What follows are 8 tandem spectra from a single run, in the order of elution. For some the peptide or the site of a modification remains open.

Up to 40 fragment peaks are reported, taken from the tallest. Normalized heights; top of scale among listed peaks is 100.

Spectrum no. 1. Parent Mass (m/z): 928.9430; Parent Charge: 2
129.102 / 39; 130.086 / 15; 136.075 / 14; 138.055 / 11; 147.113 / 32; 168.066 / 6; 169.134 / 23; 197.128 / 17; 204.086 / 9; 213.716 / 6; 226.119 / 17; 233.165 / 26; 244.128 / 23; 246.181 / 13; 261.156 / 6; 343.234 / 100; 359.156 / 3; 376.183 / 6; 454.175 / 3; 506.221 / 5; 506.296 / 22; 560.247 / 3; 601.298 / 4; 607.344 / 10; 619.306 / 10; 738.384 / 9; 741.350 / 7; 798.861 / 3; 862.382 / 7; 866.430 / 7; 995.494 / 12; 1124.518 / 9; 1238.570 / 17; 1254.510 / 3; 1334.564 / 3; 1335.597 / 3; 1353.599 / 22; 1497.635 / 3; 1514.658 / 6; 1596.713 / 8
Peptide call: LFVQDNEEQM[Oxidation]TYPVK (0.75)
What each peak is: y1-18 129.102 | y1-17 130.086 | immonium Y 136.075 | y1 147.113 | int(PV-28) 169.134 | int(PV) 197.128 | a2 233.165 | y2 246.181 | b2 261.156 | y3 343.234 | y4 506.296 | y5 607.344 | y13^2 798.861 | b11-17 1334.564 | y12 1497.635 | b12 1514.658 | y13 1596.713

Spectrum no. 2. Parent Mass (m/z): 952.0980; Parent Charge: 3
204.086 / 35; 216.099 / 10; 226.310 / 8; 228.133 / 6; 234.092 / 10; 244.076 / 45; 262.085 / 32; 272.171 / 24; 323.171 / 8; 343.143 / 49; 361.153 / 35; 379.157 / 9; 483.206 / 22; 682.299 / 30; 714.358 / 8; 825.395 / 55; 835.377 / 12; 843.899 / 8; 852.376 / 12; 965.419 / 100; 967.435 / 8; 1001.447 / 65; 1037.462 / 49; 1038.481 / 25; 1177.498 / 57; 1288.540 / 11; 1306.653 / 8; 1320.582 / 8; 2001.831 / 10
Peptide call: C[Carbamidomethyl]TVYTNIPPQC[Carbamidomethyl]TLQPDPADSC[Carbamidomethyl]C[Carbamidomethyl]KK isolated at M+1 (0.90)
What each peak is: int(TN) 216.099 | int(NI) 228.133 | a2 234.092 | b2-18 244.076 | b2 262.085 | int(PPQ) 323.171 | b3-18 343.143 | b3 361.153 | y8^2 483.206 | y5 682.299 | b7-17 835.377 | y8 965.419 | y17^2 1001.447 | y10 1177.498 | y11-17 1288.540

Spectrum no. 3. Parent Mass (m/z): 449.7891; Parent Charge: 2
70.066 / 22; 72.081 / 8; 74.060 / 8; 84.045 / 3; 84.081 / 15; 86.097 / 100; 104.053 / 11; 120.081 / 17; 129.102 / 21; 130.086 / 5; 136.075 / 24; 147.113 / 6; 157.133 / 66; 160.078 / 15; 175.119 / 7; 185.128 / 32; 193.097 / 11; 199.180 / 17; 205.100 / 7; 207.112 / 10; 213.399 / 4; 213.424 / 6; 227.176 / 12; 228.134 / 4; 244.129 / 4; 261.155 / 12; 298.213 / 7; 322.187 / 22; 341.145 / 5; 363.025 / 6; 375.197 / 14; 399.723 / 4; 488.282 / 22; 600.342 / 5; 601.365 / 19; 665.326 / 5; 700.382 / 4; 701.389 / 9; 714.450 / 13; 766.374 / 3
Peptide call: ALLLLNNK (0.99)
What each peak is: immonium K-17 84.081 | immonium L/I 86.097 | y1-18 129.102 | y1-17 130.086 | y1 147.113 | a2 157.133 | b2 185.128 | int(LL-28) 199.180 | int(LL) 227.176 | int(LN) 228.134 | y2-17 244.129 | y2 261.155 | b3 298.213 | y3 375.197 | y4 488.282 | y5 601.365 | y6 714.450

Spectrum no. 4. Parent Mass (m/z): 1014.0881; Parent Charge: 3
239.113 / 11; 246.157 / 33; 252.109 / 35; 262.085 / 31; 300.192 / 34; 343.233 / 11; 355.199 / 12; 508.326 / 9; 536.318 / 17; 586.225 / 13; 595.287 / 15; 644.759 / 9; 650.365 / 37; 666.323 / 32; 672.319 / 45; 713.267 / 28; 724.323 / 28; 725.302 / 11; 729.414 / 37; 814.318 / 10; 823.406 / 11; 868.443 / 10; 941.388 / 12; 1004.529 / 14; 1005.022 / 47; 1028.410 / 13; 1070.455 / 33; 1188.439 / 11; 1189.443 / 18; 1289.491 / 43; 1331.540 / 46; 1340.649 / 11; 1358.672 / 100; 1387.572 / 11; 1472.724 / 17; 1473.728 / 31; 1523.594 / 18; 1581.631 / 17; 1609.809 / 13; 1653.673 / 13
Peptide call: THDC[Carbamidomethyl]AQTC[Carbamidomethyl]TNVVASYTC[Carbamidomethyl]SC[Carbamidomethyl]VEGYEAR isolated at M+1 (0.99)
What each peak is: b2 239.113 | y2 246.157 | b10-18^2 586.225 | y5 595.287 | b11^2 644.759 | b6 713.267 | y6 724.323 | b7 814.318 | y7 823.406 | y9 1070.455 | b10 1189.443 | y11 1331.540 | b12 1387.572 | y13 1581.631

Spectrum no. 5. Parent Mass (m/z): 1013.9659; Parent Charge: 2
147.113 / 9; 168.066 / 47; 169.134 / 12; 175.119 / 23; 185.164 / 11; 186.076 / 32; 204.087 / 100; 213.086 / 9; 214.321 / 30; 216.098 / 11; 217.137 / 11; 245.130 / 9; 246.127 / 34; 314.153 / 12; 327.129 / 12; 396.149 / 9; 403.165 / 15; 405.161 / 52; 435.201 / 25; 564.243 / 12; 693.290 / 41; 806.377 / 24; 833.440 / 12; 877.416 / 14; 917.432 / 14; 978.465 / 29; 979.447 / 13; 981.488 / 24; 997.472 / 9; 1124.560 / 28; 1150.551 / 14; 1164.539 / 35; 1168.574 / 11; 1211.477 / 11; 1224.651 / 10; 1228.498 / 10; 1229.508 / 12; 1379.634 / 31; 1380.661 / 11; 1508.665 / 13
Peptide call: IMC[Carbamidomethyl]IESQWTAIEEC[Carbamidomethyl]QK isolated at M+1 (0.90)
What each peak is: y1 147.113 | a2 217.137 | b2 245.130 | int(C[Carbamidomethyl]IE) 403.165 | b3 405.161 | y3 435.201 | y4 564.243 | y5 693.290 | y6 806.377 | y7 877.416 | y8 978.465 | y9 1164.539 | y11 1379.634 | y12 1508.665

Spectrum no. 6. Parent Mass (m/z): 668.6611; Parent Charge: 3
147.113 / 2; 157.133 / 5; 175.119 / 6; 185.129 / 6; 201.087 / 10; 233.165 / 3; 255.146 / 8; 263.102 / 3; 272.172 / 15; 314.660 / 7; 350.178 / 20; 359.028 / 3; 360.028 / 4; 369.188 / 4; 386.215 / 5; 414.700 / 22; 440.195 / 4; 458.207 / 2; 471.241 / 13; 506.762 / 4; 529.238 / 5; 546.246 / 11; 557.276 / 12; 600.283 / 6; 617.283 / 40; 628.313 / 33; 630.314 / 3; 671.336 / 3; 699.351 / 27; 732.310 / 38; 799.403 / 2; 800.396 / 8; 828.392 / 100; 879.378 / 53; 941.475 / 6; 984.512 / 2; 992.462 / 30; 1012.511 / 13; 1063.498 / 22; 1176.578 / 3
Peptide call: M[Oxidation]VVT[Dehydrated]GAAAEIALFDAC[Carbamidomethyl]NPR (0.80)
What each peak is: int(IA-28) 157.133 | y1 175.119 | int(IA) 185.129 | int(AE) 201.087 | y2-17 255.146 | int(FD) 263.102 | y2 272.172 | y3-17 369.188 | y3 386.215 | y7^2 440.195 | y4 546.246 | b6 557.276 | y5 617.283 | b7 628.313 | b8 699.351 | y6 732.310 | a9 800.396 | b9 828.392 | y7 879.378 | b10 941.475 | a11 984.512 | y8 992.462 | b11 1012.511 | y9 1063.498 | y10 1176.578

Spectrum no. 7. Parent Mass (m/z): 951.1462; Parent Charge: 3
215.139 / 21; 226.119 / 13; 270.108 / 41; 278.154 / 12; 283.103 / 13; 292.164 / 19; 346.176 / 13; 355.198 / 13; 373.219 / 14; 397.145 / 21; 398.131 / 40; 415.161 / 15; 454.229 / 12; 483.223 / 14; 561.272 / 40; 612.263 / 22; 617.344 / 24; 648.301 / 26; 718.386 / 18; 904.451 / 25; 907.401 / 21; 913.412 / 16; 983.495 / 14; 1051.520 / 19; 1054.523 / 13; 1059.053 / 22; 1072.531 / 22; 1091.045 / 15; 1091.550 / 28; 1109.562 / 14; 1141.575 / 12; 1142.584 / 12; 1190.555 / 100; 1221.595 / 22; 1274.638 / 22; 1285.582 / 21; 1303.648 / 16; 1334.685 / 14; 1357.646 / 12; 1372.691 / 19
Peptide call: [Carbamyl]-EISQEKKDAIYSILPSVC[Carbamidomethyl]VSPADMK (0.15); alternatively EISQEKK[Carbamyl]DAIYSILPSVC[Carbamidomethyl]VSPADMK (0.10); alternatively EISQEK[Carbamyl]KDAIYSILPSVC[Carbamidomethyl]VSPADMK (0.10)
Same sequence; the site is what is uncertain.
What each peak is for the leading candidate: y2 278.154 | int(VSPA) 355.198 | b4-18 483.223 | y5 561.272 | b5-18 612.263 | y6 648.301 | y8 907.401 | y18^2 983.495 | b9-18 1054.523 | b9 1072.531 | y11 1190.555 | y23-18^2 1274.638 | y12 1303.648

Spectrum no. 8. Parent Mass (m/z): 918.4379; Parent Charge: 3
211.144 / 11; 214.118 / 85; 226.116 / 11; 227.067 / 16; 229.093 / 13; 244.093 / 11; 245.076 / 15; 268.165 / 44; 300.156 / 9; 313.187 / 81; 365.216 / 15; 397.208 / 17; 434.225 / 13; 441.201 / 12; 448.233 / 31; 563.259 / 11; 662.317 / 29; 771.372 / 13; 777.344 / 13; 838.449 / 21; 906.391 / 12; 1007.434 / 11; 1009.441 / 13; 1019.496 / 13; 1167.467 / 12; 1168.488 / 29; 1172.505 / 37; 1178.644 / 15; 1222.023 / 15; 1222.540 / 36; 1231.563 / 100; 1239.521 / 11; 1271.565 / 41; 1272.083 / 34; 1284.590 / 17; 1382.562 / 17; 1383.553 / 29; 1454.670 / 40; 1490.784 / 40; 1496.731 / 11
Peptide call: LPGLEAFMQENYKPDFTYQDFAK isolated at M+1 (0.85)
What each peak is: b2 211.144 | b3 268.165 | int(GLE) 300.156 | y3 365.216 | int(PGLE) 397.208 | y6 771.372 | y8 1019.496 | y10 1231.563 | y21^2 1271.565

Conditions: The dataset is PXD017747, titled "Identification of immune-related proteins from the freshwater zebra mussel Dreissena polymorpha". In terms of species, the sample is from Dreissena polymorpha. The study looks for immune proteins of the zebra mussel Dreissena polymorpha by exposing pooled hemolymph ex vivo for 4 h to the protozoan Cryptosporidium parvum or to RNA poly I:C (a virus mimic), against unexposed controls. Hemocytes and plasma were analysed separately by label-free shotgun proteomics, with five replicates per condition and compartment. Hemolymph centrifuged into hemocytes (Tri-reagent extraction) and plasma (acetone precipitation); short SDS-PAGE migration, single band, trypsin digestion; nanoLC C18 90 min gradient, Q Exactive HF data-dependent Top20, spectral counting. Enzyme used for proteolysis: trypsin. Measured on Q Exactive HF.